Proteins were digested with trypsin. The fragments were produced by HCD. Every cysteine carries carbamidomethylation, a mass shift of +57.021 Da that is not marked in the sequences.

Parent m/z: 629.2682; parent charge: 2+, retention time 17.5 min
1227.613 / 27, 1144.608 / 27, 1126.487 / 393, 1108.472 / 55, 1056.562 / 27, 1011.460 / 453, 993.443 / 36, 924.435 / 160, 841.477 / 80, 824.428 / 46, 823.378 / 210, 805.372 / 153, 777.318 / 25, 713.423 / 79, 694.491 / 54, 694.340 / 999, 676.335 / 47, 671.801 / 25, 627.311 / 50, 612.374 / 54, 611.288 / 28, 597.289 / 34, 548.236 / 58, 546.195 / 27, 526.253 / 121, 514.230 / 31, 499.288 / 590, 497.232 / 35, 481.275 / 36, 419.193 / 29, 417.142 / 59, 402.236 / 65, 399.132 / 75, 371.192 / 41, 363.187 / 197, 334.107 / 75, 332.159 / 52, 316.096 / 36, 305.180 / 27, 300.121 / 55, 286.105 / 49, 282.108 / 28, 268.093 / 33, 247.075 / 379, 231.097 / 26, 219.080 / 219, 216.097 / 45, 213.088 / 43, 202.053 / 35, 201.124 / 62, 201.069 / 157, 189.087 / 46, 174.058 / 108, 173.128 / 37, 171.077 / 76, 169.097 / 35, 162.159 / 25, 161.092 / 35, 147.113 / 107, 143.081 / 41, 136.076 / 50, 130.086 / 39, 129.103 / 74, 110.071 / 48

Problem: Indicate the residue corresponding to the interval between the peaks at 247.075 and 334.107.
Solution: gap=87.032; residue=serine (S); residue mass=87.032

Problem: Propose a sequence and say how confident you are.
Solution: MDSTEPAYSEK
Confidence: confident, 99%
Other possibilities: none

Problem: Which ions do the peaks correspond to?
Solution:
y1-H2O: 129.103
y1-NH3: 130.086
imm(Y): 136.076
y1: 147.113
int. ST-CO: 161.092
int. PA: 169.097
int. ST-H2O: 171.077
int. ST: 189.087
int. TE-H2O: 213.088
a2: 219.080
int. TE: 231.097
b2: 247.075
b3-H2O: 316.096
int. PAY: 332.159
b3: 334.107
y3: 363.187
b4-H2O: 417.142
int. PAYS: 419.193
y9-H2O++: 497.232
y4: 526.253
int. PAYSE: 548.236
y5: 597.289
y6-H2O: 676.335
y6: 694.340
y7-H2O: 805.372
y7: 823.378
y8: 924.435
y9-H2O: 993.443
y9: 1011.460
y10-H2O: 1108.472
y10: 1126.487

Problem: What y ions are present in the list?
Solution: y1, y3, y4, y5, y6, y7, y8, y9 and y10.